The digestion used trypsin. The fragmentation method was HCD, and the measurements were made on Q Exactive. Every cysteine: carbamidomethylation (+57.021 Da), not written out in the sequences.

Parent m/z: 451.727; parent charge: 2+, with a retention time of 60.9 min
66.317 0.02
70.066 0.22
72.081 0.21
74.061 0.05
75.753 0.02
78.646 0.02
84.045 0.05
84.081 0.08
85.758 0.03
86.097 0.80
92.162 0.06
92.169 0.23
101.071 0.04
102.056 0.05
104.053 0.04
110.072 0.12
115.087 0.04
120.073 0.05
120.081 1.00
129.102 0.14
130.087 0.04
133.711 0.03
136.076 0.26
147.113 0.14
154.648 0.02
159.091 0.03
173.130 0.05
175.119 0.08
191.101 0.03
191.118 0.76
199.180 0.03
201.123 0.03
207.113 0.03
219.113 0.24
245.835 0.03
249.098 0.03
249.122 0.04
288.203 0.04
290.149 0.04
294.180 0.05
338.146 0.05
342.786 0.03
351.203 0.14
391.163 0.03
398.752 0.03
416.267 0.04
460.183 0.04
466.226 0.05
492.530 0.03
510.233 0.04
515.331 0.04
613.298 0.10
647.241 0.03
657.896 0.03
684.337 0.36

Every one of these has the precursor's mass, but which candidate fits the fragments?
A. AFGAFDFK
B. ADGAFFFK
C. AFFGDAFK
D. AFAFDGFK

The answer is D.

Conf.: 0.99
Fragment assignments:
147.113 y1 +K
294.180 y2 +F
351.203 y3 +G
466.226 y4 +D
613.298 y5 +F
684.337 y6 +A
219.113 b2 +AF
290.149 b3 +A
129.102 y1-H2O
130.087 y1-NH3
191.118 a2
391.163 AFDG internal
84.081 immonium K-NH3
120.081 immonium F